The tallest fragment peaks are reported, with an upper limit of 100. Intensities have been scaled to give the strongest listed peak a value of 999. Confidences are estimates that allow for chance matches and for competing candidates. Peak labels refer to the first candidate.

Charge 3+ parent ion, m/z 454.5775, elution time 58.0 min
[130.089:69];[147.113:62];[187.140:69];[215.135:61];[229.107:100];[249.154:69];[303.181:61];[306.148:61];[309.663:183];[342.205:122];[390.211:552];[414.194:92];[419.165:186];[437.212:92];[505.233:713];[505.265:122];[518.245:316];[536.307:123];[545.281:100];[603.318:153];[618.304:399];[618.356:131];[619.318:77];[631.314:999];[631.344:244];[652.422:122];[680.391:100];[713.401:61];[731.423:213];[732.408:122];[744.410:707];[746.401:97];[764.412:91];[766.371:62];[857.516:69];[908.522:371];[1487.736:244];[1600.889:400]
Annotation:
ion	m/z
y_3	303.181
y_6++	309.663
internal-LLD	342.205
y_4	390.211
b_3	419.165
y_5	505.233
b_4	518.245
y_11++	603.318
b_5	631.314
y_7-H2O	713.401
b_6	744.410
b_8-CH4SO	908.522
Candidate peptides:
1. RM[Oxidation]DVILLDSAGR	99%
Modified residues: oxidation on M2
Monoisotopic mass: 1360.7133 Da
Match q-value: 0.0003
Taxon: Fasciola hepatica
Order not shown by the fragments: M2-D3, A10-R12

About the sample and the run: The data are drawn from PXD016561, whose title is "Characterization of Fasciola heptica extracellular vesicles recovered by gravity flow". In terms of species, the sample is from Fasciola hepatica. Sample conditions: material: extracellular vesicles from excretory-secretory products; time: adult stage, 5 h culture; extract: gravity flow dialysis isolation. Protease for the digest: trypsin.